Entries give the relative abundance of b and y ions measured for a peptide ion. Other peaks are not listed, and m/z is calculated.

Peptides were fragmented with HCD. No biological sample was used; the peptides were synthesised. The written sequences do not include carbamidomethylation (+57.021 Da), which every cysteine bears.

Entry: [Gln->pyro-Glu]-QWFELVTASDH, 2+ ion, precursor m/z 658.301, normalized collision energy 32
m/z: 156.077; int: 589; id: y1
m/z: 271.104; int: 250; id: y2
m/z: 298.119; int: 110; id: b2
m/z: 358.136; int: 360; id: y3
m/z: 429.173; int: 330; id: y4
m/z: 445.187; int: 619; id: b3
m/z: 530.221; int: 999; id: y5
m/z: 574.230; int: 619; id: b4
m/z: 629.289; int: 649; id: y6
m/z: 687.314; int: 130; id: b5
m/z: 742.373; int: 390; id: y7
m/z: 871.416; int: 180; id: y8

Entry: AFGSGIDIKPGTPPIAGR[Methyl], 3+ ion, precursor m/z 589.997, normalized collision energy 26
m/z: 219.113; int: 180; id: b2
m/z: 264.169; int: 20; id: y5^2+
m/z: 276.134; int: 60; id: b3
m/z: 312.695; int: 240; id: y6^2+
m/z: 363.166; int: 30; id: b4
m/z: 420.188; int: 20; id: b5
m/z: 440.256; int: 50; id: y9^2+
m/z: 504.303; int: 80; id: y10^2+
m/z: 527.330; int: 70; id: y5
m/z: 533.272; int: 20; id: b6
m/z: 560.846; int: 80; id: y11^2+
m/z: 618.359; int: 170; id: y12^2+
m/z: 624.383; int: 100; id: y6
m/z: 648.299; int: 10; id: b7
m/z: 674.901; int: 70; id: y13^2+
m/z: 703.412; int: 220; id: y14^2+
m/z: 746.928; int: 160; id: y15^2+
m/z: 761.383; int: 20; id: b8
m/z: 775.438; int: 999; id: y16^2+
m/z: 782.452; int: 20; id: y8
m/z: 848.973; int: 20; id: y17^2+
m/z: 879.505; int: 240; id: y9
m/z: 1007.600; int: 20; id: y10
m/z: 1144.600; int: 30; id: b12

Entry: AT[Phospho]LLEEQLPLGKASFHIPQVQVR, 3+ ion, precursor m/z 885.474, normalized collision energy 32
m/z: 175.119; int: 40; id: y1
m/z: 274.187; int: 20; id: y2
m/z: 363.716; int: 30; id: y6^2+
m/z: 366.142; int: 30; id: b3
m/z: 402.246; int: 20; id: y3
m/z: 479.227; int: 20; id: b4
m/z: 488.788; int: 20; id: y8^2+
m/z: 629.373; int: 10; id: y5
m/z: 641.357; int: 20; id: y11^2+
m/z: 705.404; int: 30; id: y12^2+
m/z: 726.426; int: 999; id: y6
m/z: 733.915; int: 70; id: y13^2+
m/z: 766.392; int: 30; id: b14^2+
m/z: 790.457; int: 40; id: y14^2+
m/z: 838.983; int: 799; id: y15^2+
m/z: 895.525; int: 230; id: y16^2+
m/z: 908.456; int: 30; id: b16^2+
m/z: 959.555; int: 130; id: y17^2+
m/z: 976.569; int: 110; id: y8
m/z: 1024.076; int: 210; id: y18^2+
m/z: 1088.597; int: 300; id: y19^2+
m/z: 1123.637; int: 30; id: y9
m/z: 1145.139; int: 120; id: y20^2+
m/z: 1201.681; int: 20; id: y21^2+
m/z: 1210.669; int: 70; id: y10
m/z: 1281.706; int: 80; id: y11
m/z: 1409.801; int: 10; id: y12
m/z: 1466.823; int: 20; id: y13
m/z: 1676.959; int: 30; id: y15

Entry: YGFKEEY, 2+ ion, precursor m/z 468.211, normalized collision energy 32
m/z: 182.081; int: 999; id: y1
m/z: 221.092; int: 350; id: b2
m/z: 311.124; int: 20; id: y2
m/z: 368.160; int: 50; id: b3
m/z: 377.674; int: 20; id: b6^2+
m/z: 440.166; int: 30; id: y3
m/z: 496.255; int: 50; id: b4
m/z: 568.261; int: 589; id: y4
m/z: 625.298; int: 170; id: b5
m/z: 715.330; int: 310; id: y5
m/z: 754.341; int: 380; id: b6
m/z: 772.351; int: 759; id: y6

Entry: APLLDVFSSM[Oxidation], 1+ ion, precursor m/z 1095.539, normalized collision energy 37
m/z: 166.053; int: 400; id: y1
m/z: 169.097; int: 969; id: b2
m/z: 253.085; int: 460; id: y2
m/z: 282.181; int: 979; id: b3
m/z: 340.117; int: 150; id: y3
m/z: 395.265; int: 290; id: b4
m/z: 487.186; int: 70; id: y4
m/z: 510.292; int: 999; id: b5
m/z: 609.361; int: 170; id: b6
m/z: 756.429; int: 30; id: b7

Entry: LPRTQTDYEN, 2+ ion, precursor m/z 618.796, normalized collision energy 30
m/z: 133.061; int: 839; id: y1
m/z: 262.103; int: 120; id: y2
m/z: 367.245; int: 50; id: b3
m/z: 406.717; int: 310; id: b7^2+
m/z: 425.167; int: 70; id: y3
m/z: 488.248; int: 160; id: b8^2+
m/z: 552.770; int: 120; id: b9^2+
m/z: 596.352; int: 120; id: b5
m/z: 697.399; int: 140; id: b6
m/z: 812.426; int: 999; id: b7
m/z: 975.489; int: 629; id: b8
m/z: 1104.532; int: 879; id: b9
m/z: 1123.501; int: 90; id: y9